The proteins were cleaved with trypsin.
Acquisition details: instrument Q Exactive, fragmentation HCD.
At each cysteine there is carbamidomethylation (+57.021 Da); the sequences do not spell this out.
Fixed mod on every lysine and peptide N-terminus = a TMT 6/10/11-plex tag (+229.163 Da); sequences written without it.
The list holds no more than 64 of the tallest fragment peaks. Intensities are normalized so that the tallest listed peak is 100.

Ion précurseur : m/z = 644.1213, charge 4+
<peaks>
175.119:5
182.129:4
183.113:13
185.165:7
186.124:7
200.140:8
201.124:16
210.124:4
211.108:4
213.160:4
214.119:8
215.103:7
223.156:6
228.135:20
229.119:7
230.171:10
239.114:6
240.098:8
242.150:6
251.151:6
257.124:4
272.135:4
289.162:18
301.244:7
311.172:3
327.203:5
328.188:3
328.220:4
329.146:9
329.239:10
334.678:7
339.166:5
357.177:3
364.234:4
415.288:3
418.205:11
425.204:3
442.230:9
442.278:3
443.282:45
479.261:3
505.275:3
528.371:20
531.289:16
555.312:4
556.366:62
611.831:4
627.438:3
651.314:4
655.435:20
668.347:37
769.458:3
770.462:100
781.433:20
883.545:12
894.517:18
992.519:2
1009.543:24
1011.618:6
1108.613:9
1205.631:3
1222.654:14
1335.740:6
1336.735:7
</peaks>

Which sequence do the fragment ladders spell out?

The precursor sits at m/z 644.1213 with charge 4+, so the neutral mass is 2572.456 Da.

From a start of water plus a proton (19.018), the y ions read from the C-terminal end:
y1 175.119: +156.101 = R
y2 289.162: +114.043 = N
y3 418.205: +129.043 = E
y4 531.289: +113.084 = L/I
y5 668.347: +137.058 = H
y6 781.433: +113.086 = L/I
y7 894.517: +113.084 = L/I
y8 1009.543: +115.026 = D
y9 1108.613: +99.070 = V
y10 1222.654: +114.041 = N
y11 1335.740: +113.086 = L/I
What is left from the last y ion to MH+: 1237.72 = an unresolved gap

b ions read from the N-terminal end; the starting point is a proton (1.007):
b1 329.239: +328.232 = V with the terminal +229.16
b2 443.282: +114.043 = N
b3 556.366: +113.084 = L/I
b4 655.435: +99.069 = V
b5 770.462: +115.027 = D
b6 883.545: +113.083 = L/I

From b 883.545, y 1335.740 and the neutral mass: 355.19 = an unresolved gap

These steps get as far as VNLVDL[355.19]LNVDLLHLENR, leaving the gaps open. Read L as L or I.

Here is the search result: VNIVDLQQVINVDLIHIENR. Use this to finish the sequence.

QQV accounts for the 355.19 gap (calc. 355.186).
The whole peptide comes to 2572.454 Da, against 2572.456 measured.

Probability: 99%
Explained peaks:
175.12 y1+
185.17 internal IV-CO
186.12 internal NV-CO
200.14 internal NI-CO
201.12 internal DL-CO
213.16 internal IV
214.12 internal NV
215.10 internal VD
223.16 internal IH-CO
228.14 internal NI
229.12 internal DL
230.17 cleaved tag
242.15 internal LQ
251.15 internal IH
257.12 internal QQ
272.14 y2-NH3+
289.16 y2+
301.24 a1+
327.20 internal NIV
328.19 internal IVD
329.15 internal NVD
329.24 b1+
334.68 y5++
357.18 internal DLQ
364.23 internal LIH
415.29 a2+
418.21 y3+
442.23 internal NIVD
443.28 b2+
479.26 internal DLIH
505.28 y8++
528.37 a3+
531.29 y4+
556.37 b3+
611.83 y10++
627.44 a4+
655.44 b4+
668.35 y5+
770.46 b5+
781.43 y6+
883.55 b6+
894.52 y7+
992.52 y8-NH3+
1009.54 y8+
1108.61 y9+
1205.63 y10-NH3+
1222.65 y10+
1335.74 y11+
1336.74 y11+ M+1